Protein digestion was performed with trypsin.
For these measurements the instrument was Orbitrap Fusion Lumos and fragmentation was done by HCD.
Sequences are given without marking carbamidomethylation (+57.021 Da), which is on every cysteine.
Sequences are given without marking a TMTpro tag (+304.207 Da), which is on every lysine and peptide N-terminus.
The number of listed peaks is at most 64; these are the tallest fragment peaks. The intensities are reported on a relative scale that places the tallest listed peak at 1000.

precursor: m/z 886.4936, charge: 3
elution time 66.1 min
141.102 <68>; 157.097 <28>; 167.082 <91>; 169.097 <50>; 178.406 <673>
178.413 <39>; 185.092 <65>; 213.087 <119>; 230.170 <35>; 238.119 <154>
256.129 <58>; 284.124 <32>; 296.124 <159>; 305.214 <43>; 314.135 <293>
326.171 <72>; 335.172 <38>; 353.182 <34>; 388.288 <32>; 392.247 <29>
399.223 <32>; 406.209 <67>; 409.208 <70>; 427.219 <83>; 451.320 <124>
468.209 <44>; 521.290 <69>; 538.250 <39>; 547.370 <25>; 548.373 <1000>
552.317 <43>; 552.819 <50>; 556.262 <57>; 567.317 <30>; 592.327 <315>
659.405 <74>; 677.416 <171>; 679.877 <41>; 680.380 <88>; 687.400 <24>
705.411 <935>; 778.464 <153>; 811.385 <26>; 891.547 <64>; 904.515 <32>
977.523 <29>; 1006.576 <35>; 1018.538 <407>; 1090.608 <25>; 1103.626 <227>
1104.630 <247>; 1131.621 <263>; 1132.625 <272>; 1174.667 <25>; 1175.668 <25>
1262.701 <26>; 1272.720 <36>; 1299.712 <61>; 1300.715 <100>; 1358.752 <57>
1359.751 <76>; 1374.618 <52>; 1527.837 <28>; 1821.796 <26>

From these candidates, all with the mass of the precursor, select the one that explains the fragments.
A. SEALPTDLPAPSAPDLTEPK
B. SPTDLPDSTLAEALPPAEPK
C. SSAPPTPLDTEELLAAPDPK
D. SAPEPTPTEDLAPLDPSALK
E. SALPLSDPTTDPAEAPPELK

Option: A; peptide: SEALPTDLPAPSAPDLTEPK. Matches among the b and y ions: 18 for A, 4 for B, 3 for C, 2 for D and 2 for E.

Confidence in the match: high
Marked peaks: [(141.102, "internal PA-CO"), (157.097, "internal PS-CO"), (167.082, "internal PS-H2O"), (169.097, "internal PA"), (185.092, "internal PS"), (213.087, "internal PD"), (238.119, "internal APS-H2O"), (256.129, "internal APS"), (284.124, "internal APD"), (296.124, "internal PTD-H2O"), (305.214, "cleaved tag"), (314.135, "internal PTD"), (326.171, "internal DLP"), (353.182, "internal PAPS"), (392.247, "b1"), (427.219, "internal LPTD"), (451.320, "y1"), (468.209, "internal PSAPD"), (521.290, "b2"), (548.373, "y2"), (552.317, "y7²⁺"), (552.819, "y7²⁺ M+1"), (556.262, "internal PDLTE"), (592.327, "b3"), (659.405, "y3-H2O"), (677.416, "y3"), (679.877, "y10²⁺"), (687.400, "b4-H2O"), (705.411, "b4"), (778.464, "y4"), (891.547, "y5"), (1006.576, "y6"), (1018.538, "b7"), (1103.626, "y7"), (1104.630, "y7 M+1"), (1131.621, "b8"), (1132.625, "b8 M+1"), (1174.667, "y8"), (1175.668, "y8 M+1"), (1299.712, "b10"), (1358.752, "y10"), (1359.751, "y10 M+1")]